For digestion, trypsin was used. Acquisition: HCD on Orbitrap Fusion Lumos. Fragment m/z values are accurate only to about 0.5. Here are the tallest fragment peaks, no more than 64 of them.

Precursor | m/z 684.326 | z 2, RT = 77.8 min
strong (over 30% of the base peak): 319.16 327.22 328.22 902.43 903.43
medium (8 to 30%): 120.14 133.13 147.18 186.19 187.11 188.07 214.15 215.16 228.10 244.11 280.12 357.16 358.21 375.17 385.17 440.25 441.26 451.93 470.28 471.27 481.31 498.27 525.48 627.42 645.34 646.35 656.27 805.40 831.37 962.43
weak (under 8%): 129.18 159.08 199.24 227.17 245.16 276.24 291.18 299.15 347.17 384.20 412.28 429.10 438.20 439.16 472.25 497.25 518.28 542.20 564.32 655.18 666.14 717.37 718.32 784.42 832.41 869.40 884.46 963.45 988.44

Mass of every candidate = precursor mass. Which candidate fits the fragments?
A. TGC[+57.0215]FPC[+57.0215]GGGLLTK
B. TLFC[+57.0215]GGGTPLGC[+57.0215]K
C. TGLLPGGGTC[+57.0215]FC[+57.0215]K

A; TGC[+57.0215]FPC[+57.0215]GGGLLTK.

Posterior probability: 99%
Fragment matches: 120.14 immonium F; 129.18 y1-H2O; 147.18 y1; 159.08 b2; 291.18 a3; 319.16 b3; 438.20 a4; 451.93 y9++; 525.48 y10++; 627.42 y7-H2O; 645.34 y7; 805.40 y8; 884.46 y9-H2O; 902.43 y9; 903.43 y9 M+1